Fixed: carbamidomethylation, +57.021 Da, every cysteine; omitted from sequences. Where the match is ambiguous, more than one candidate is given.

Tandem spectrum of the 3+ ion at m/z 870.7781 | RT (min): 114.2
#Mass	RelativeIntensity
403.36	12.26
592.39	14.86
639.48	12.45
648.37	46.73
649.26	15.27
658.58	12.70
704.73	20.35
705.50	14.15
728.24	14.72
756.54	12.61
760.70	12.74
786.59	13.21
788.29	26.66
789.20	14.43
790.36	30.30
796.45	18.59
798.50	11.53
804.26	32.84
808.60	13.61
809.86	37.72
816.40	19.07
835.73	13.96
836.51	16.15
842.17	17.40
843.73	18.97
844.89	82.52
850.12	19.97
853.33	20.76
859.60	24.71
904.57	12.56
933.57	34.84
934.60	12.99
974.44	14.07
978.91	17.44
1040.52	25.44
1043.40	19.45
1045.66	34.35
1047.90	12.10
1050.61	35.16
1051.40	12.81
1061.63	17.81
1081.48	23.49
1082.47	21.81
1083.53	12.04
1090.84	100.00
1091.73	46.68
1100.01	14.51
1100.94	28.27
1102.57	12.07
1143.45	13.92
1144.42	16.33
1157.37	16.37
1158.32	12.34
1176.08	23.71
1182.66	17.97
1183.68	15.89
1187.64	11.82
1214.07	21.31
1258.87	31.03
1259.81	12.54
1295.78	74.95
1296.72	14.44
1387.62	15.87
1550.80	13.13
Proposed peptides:
  LFGIPM(+15.99)GIKDNIITN(+0.98)GLETTCASK - weak, 45%
  other - weak, 55%
Measured neutral mass: 2609.312 Da
What each peak is: y7 at 796.45, y10 at 1081.48, y11 at 1182.66, y12 at 1295.78, y12 2+ at 648.37, y13 2+ at 704.73, y20 2+ at 1090.84, y22 2+ at 1176.08, b12 2+ at 658.58, y12-H2O 2+ at 639.48, b14-H2O 2+ at 756.54, y11 13C at 1183.68, y12 13C at 1296.72

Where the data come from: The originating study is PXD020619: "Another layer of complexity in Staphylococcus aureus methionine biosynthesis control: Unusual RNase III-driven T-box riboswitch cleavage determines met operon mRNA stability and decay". Sample origin: Staphylococcus aureus subsp. aureus str. Newman. Sample details: strain: Newman; material: cells; medium: chemically defined medium without methionine; treatment: methionine addition after methionine deprivation; dose: 10 mM methionine; time: 240 min after methionine addition; method: Orbitrap Elite, label-free. Proteolytic enzyme: trypsin. The data were collected using CID fragmentation. Low-resolution MS/MS; allow 0.5 m/z on fragment masses.